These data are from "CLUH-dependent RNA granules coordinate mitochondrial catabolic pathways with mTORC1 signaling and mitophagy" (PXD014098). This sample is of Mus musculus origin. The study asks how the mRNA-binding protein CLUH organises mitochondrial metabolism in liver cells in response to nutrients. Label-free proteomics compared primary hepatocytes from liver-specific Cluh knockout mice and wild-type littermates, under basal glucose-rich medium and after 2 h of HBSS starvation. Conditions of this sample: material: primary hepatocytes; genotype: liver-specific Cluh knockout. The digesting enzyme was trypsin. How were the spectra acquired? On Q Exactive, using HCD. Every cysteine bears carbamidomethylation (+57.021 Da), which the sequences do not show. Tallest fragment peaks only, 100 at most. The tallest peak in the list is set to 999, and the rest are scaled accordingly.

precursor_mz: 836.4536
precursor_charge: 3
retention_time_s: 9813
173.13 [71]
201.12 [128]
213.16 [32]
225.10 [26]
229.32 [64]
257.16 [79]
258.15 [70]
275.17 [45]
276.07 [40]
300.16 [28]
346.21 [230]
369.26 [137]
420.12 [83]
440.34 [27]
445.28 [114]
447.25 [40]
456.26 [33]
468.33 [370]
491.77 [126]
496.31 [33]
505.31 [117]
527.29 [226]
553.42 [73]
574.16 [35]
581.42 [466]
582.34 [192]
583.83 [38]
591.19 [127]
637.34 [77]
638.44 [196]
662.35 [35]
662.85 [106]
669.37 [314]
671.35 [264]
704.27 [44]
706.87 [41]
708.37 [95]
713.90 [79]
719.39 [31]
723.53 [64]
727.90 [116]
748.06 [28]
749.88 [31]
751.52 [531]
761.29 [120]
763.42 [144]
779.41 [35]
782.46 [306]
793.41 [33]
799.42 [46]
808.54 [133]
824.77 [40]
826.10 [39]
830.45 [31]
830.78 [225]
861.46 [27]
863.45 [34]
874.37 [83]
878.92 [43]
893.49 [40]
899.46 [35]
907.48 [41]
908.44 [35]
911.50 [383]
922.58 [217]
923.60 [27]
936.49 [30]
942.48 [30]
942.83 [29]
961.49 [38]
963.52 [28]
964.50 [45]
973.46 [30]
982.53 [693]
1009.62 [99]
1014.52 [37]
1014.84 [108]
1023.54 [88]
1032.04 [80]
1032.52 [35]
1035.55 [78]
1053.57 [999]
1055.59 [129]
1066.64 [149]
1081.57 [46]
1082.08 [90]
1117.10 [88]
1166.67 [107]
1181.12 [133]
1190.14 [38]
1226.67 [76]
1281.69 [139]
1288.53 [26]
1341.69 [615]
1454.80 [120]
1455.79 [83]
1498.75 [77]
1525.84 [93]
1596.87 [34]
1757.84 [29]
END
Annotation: 1053.57 (y10); 982.53 (y9); 1341.69 (b13); 751.52 (b7); 581.42 (b5); 911.50 (y8); 468.33 (b4); 669.37 (y6); 782.46 (y7); 671.35 (b13 2+); 346.21 (y3); 527.29 (y10 2+); 830.78 (precursor-NH3 3+); 922.58 (b9); 638.44 (b6); 582.34 (y5); 1066.64 (b11); 763.42 (b15 2+); 1281.69 (y12); 369.26 (b3); 808.54 (b8); 1181.12 (b23 2+); 201.12 (internal LS); 491.77 (y9 2+); 1454.80 (b14); 505.31 (b10 2+); 727.90 (b14 2+); 445.28 (y4); 1166.67 (y11); 662.85 (b13-NH3 2+); 1009.62 (b10); 1525.84 (b15); 1082.08 (b21 2+ isotope); 1023.54 (b20-NH3 2+); 1117.10 (b22 2+); 420.12 (internal SGCD); 1032.04 (b20 2+); 257.16 (y2-H2O); 1035.55 (y10-H2O); 1498.75 (y14); 1226.67 (b12); 553.42 (a5); 173.13 (internal LS-CO); 258.15 (y2-NH3); 723.53 (a7); 1081.57 (b21 2+); 275.17 (y2); 878.92 (y17 2+); 893.49 (y8-H2O); 447.25 (y8-H2O 2+); 276.07 (internal CD); 583.83 (y11 2+); 662.35 (b13-H2O 2+); 1596.87 (b16); 863.45 (b17 2+); 456.26 (y8 2+); 496.31 (b10-H2O 2+); 213.16 (internal VL); 830.45 (precursor-H2O 3+); 719.39 (b14-NH3 2+); 749.88 (y14 2+); 963.52 (b19 2+); 300.16 (internal DIA); 440.34 (a4); 225.10 (internal SH)
Top candidate: RVLVIGLGNSGCDIAAELSHVAQK, confident
Chemical formula: C107H183N33O34S
Calculated mass: 2506.3326 Da
Mass error: +2.5 ppm
Intensity explained: 84%
Backbone bonds with an ion: 21 of 23
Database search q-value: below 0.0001
Protein: Flavin-containing monooxygenase 3 (Fmo3, P97501)
Residues: 186-209